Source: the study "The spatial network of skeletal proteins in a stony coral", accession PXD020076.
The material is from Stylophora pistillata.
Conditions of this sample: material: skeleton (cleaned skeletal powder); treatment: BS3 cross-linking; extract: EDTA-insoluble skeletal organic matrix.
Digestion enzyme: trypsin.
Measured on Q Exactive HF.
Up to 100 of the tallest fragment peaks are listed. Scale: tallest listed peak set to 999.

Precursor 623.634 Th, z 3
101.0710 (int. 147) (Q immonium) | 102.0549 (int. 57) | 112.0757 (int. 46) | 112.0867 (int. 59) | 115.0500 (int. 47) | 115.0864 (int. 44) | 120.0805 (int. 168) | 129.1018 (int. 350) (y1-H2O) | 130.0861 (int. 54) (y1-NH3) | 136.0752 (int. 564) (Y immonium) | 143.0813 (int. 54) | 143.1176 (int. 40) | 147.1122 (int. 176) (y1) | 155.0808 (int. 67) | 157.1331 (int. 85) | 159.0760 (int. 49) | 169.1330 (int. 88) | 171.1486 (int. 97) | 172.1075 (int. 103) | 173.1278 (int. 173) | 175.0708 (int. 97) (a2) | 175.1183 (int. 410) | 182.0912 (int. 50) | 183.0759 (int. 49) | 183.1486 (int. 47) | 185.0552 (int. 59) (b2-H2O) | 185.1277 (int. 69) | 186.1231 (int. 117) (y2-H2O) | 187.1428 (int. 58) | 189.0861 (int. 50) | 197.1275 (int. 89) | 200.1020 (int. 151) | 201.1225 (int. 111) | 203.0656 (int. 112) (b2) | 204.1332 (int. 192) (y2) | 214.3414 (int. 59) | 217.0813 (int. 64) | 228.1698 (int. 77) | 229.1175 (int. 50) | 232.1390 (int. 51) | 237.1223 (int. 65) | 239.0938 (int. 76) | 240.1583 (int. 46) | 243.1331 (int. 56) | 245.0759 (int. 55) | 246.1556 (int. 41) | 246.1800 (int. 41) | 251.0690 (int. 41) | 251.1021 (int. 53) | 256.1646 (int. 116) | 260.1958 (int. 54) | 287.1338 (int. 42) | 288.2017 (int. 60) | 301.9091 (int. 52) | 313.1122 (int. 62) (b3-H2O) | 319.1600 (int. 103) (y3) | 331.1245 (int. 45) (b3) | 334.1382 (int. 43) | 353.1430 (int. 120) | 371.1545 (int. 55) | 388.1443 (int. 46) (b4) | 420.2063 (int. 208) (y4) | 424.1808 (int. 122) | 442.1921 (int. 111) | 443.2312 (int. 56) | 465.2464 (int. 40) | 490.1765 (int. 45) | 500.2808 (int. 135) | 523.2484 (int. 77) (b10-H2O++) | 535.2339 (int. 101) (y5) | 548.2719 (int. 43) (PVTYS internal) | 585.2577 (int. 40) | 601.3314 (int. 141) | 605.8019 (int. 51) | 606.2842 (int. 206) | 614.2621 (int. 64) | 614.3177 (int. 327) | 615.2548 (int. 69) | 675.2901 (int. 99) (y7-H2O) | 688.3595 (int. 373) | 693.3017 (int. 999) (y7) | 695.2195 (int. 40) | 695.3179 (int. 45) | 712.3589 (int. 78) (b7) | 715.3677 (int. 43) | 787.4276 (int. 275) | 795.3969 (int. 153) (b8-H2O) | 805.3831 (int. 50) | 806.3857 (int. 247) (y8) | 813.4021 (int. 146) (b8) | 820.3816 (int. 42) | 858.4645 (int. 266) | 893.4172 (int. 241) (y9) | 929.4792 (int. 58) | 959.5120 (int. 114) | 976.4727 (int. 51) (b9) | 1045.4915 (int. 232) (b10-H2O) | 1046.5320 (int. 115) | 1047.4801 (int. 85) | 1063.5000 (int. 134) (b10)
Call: DSQGKPVTYSIASDTDGK - 99%
Mods: none
Molecular formula: C78H125N21O32
Calculated mass: 1867.8800 Da
Backbone bonds with an ion: 13 of 17
Order not fixed by the main ion series: D1-S2, K5-V7, A12-S13